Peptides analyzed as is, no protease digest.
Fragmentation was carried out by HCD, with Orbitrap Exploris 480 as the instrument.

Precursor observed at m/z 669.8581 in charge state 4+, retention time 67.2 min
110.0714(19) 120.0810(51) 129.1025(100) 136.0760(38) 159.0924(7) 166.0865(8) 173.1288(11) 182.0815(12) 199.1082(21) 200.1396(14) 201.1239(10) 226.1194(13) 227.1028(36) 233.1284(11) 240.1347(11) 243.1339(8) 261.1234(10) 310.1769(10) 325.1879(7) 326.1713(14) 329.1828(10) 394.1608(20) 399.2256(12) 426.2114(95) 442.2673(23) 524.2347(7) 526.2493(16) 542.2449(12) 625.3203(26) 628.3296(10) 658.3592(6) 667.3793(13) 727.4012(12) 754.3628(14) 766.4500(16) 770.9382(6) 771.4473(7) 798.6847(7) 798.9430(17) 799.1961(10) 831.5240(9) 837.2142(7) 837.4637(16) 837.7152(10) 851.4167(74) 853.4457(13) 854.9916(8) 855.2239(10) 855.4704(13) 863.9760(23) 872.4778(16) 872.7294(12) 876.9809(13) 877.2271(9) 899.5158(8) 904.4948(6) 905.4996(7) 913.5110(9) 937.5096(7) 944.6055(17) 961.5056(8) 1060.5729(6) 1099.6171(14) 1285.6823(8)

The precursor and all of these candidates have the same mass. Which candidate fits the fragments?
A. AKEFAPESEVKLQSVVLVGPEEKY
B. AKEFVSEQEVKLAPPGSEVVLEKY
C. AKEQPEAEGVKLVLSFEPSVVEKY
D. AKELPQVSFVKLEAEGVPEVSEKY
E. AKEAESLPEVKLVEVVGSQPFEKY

D, peptide AKELPQVSFVKLEAEGVPEVSEKY. The matched b and y ions number 4 for A, 4 for B, 6 for C, 16 for D and 4 for E.

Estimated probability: 99%
Peak labels: 120.0810 (imm F), 136.0760 (imm Y), 182.0815 (y_1), 199.1082 (internal-PE-CO), 200.1396 (b_2), 226.1194 (internal-PQ), 227.1028 (internal-PE), 243.1339 (internal-EL), 310.1769 (y_2), 325.1879 (b_6-H2O²⁺), 326.1713 (internal-VPE), 329.1828 (b_3), 426.2114 (y_7²⁺), 442.2673 (b_4), 526.2493 (y_4), 542.2449 (internal-PEVSE), 625.3203 (y_5), 658.3592 (internal-PQVSFV), 667.3793 (b_6), 754.3628 (y_6), 766.4500 (b_7), 770.9382 (b_14²⁺), 851.4167 (y_7), 863.9760 (b_16²⁺), 904.4948 (b_17-H2O²⁺), 913.5110 (b_17²⁺), 1099.6171 (b_10)